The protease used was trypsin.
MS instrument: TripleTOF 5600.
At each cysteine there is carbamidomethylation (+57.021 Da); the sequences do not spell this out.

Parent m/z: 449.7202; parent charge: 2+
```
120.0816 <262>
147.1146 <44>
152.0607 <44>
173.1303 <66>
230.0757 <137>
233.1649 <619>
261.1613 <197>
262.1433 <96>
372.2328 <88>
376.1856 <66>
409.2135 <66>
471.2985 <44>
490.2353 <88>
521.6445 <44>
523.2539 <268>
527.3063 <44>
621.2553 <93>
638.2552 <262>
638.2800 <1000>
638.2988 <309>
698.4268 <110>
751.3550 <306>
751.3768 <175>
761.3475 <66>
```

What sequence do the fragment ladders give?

The neutral mass of the precursor (m/z 449.7202, 2+) is 897.426 Da.

y series from the C-terminal end, starting value H2O + H+ (19.018):
y1 147.1146: +128.0968 = K
y2 262.1433: +115.0287 = D
y3 409.2135: +147.0702 = F
y4 523.2539: +114.0404 = N
y5 638.2800: +115.0261 = D
y6 751.3550: +113.0750 = L/I
Going from the last y ion to the whole peptide (MH+): 147.08 = F

b ions in order from the N-terminus, measured from a proton (1.007):
b2 261.1613: +260.1540 = a gap (could be F + L/I, in either order)
b3 376.1856: +115.0243 = D
b4 490.2353: +114.0497 = N
Difference between MH+ less water and the last b ion: 390.19 = a stretch that the mass alone does not identify

Matched peptide: FIDNFDK. Calculated mass: 897.423 Da. The mass differences alone cannot distinguish L from I.

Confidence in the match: 0.99
What each peak is:
m/z 120.0816: imm. F
m/z 147.1146: y1
m/z 233.1649: a2
m/z 261.1613: b2
m/z 262.1433: y2
m/z 376.1856: b3
m/z 409.2135: y3
m/z 490.2353: b4
m/z 523.2539: y4
m/z 621.2553: y5-NH3
m/z 638.2800: y5
m/z 751.3550: y6